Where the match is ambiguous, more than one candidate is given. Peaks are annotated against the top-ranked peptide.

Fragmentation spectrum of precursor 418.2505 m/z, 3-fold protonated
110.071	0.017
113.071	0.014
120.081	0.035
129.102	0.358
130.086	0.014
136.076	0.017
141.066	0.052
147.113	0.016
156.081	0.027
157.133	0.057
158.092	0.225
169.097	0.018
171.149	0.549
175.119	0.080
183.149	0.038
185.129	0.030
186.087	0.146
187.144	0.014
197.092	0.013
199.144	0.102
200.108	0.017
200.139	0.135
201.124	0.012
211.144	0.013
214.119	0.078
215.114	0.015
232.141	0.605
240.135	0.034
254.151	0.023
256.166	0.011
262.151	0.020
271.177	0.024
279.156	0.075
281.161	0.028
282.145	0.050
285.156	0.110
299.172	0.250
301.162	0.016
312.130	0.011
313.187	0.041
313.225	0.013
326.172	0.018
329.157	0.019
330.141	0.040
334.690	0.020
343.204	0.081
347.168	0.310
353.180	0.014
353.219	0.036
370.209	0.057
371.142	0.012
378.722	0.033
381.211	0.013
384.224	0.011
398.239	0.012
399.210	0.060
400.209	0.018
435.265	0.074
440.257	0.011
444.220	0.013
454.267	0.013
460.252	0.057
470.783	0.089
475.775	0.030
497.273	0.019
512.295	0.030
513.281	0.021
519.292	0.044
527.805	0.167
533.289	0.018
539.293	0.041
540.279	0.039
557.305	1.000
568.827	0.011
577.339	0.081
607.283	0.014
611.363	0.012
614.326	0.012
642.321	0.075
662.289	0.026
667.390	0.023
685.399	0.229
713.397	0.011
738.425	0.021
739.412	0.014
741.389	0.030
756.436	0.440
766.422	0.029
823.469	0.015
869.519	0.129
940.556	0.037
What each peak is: y1 175.119, y2 232.141, y3 347.168, y4 460.252, y5 557.305, y5^2+ 279.156, y6 685.399, y6^2+ 343.204, y7 756.436, y7^2+ 378.722, y8 869.519, y8^2+ 435.265, y9 940.556, y9^2+ 470.783, y10^2+ 527.805, y11^2+ 577.339, b2 199.144, b3 313.187, b4 384.224, y1-NH3 158.092, y2-NH3 215.114, y3-H2O 329.157, y3-NH3 330.141, y5-H2O 539.293, y5-NH3 540.279, y6-H2O 667.390, y6-NH3^2+ 334.690, y7-H2O 738.425, y7-NH3 739.412, y7-NH3^2+ 370.209, y10-NH3^2+ 519.292, y11-NH3^2+ 568.827, a2 171.149, internal AL-CO 157.133, internal PI-CO 183.149, internal AL 185.129, internal NA 186.087, internal AK 200.139, internal PI 211.144, internal VN 214.119, internal ALA 256.166, internal VNA 285.156, internal NAL 299.172, internal LAK 313.225, internal PID 326.172, internal VNAL 398.239, internal KPID 454.267
Matches: {"VVNALAKPIDGR": 0.99}
Mods: none; Mass error: -0.2 ppm; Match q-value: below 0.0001

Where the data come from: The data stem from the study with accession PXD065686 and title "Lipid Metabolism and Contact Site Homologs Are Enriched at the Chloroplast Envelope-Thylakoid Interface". Species sampled: Lathyrus oleraceus. Pea chloroplasts were lysed, and membranes were separated on discontinuous then continuous sucrose gradients. Fractions were TCA-precipitated, gel-loaded and digested in-gel with trypsin. Peptides were run by nano-LC-MS/MS on a CSH C18 column with an Orbitrap Eclipse and searched with Mascot. Recorded for this sample: material: chloroplast membrane fraction; extract: sucrose gradient membrane fraction, in-gel tryptic digest. Cleaved with trypsin. Spectra were acquired on Orbitrap Eclipse.